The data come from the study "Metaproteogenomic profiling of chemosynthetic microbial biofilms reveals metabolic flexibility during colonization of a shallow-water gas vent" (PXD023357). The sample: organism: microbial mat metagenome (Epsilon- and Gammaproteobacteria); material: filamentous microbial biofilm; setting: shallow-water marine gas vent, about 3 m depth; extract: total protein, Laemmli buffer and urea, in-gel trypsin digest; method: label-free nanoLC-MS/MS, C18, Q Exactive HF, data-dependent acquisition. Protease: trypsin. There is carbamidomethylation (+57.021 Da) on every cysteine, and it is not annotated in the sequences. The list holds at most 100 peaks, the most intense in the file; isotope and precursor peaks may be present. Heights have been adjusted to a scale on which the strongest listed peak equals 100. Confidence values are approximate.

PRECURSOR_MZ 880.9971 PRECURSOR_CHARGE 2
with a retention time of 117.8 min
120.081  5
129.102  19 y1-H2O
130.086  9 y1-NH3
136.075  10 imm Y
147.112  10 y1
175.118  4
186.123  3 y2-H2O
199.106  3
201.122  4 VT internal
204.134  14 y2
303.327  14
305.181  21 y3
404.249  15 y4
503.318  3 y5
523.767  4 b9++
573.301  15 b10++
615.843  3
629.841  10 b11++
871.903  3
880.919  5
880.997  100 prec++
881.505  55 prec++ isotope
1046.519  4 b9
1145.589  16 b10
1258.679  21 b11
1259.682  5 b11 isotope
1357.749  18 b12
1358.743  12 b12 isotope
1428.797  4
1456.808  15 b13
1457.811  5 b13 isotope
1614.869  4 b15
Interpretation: LAEGIRDQYVLVVTGK
How sure: 0.90
PTMs: none
Chemical formula: C79H133N21O24
Monoisotopic mass: 1759.9832 Da
Mass error: -2.0 ppm
Share of listed intensity explained: 91%
Bonds covered: 7 of 15
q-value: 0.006
Measured neutral mass: 1759.980 Da